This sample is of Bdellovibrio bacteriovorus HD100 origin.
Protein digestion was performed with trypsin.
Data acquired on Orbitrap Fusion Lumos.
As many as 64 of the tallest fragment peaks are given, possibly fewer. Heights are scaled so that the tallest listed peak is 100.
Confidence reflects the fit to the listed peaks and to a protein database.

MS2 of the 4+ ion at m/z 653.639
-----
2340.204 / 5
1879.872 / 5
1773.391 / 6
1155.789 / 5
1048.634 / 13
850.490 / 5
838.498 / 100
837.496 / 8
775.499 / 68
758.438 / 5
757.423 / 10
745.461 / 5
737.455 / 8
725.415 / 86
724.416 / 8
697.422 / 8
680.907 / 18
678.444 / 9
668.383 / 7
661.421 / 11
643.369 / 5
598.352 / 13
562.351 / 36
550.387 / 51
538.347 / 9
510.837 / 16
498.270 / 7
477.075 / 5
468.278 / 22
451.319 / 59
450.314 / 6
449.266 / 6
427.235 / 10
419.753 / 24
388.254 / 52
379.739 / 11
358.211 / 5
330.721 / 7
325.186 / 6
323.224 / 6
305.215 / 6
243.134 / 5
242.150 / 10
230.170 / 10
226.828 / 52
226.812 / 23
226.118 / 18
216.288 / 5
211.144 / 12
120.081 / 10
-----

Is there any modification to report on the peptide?
Yes, a TMTpro tag on the N-terminus and a TMTpro tag on K19.

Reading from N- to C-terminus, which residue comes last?
Lysine, written K.

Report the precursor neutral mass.
2610.527 Da, i.e. (m/z − 1.00728) × 4.

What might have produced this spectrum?
[TMTpro]-SGLYLPLFSAIGALEPQVK[TMTpro]
Reliability: 99%
Also possible: none in contention

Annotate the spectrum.
m/z 120.081: immonium F
m/z 211.144: int. LP
m/z 226.118: int. PQ
m/z 242.150: int. AIG
m/z 243.134: int. LE
m/z 305.215: intact tag
m/z 325.186: int. PQV
m/z 358.211: int. PLF
m/z 379.739: y4-NH3++
m/z 388.254: y4++
m/z 449.266: b2
m/z 451.319: y1
m/z 550.387: y2
m/z 562.351: b3
m/z 661.421: y3-NH3
m/z 678.444: y3
m/z 697.422: a4
m/z 725.415: b4
m/z 775.499: y4
m/z 838.498: b5
m/z 1048.634: b7

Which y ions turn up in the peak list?
y1, y2, y3 and y4.

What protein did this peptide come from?
Soluble lytic murein transglycosylase (Bd1285, Q6MNH0), residues 549 to 567.